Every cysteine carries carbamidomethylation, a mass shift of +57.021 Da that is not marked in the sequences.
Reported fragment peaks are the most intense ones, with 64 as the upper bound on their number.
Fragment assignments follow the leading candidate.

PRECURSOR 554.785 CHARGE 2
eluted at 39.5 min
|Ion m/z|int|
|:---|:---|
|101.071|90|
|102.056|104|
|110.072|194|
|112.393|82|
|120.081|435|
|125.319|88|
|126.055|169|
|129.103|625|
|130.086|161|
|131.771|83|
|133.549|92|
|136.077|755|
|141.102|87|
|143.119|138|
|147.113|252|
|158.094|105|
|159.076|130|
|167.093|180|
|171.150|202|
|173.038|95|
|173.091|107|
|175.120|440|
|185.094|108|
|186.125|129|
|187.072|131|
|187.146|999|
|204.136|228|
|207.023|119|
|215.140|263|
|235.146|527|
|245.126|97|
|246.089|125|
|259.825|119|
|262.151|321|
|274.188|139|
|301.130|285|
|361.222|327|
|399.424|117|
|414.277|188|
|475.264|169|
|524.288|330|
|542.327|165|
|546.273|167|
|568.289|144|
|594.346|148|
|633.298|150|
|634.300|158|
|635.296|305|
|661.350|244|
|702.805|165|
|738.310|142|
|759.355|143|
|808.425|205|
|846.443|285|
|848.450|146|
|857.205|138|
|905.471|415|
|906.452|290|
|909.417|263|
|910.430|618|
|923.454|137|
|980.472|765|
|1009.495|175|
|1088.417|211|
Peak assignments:
- y1 +R, 175.12
- y2 +S, 262.15
- y4 +VN, 475.26
- y5 +W, 661.35
- y6 +F, 808.43
- y7 +N[Deamidated], 923.45
- y8 +G, 980.47
- b2 +KG, 186.13
- b5 +N[Deamidated]FW, 634.30
- y1-17, 158.09
- y2-17, 245.13
- prec-17^2, 546.27
- imm(F), 120.08
Candidate: KGN[Deamidated]FWVNSR
Assignment confidence: very strong, 98%
Molecular formula: C50H73N15O14; Calculated monoisotopic mass: 1107.5461 Da; Matched intensity: 23%; Bond coverage: 7 of 8; Residues whose order the peaks leave open: V6-N7

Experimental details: enzyme=trypsin. Instrument: Orbitrap Fusion Lumos, HCD.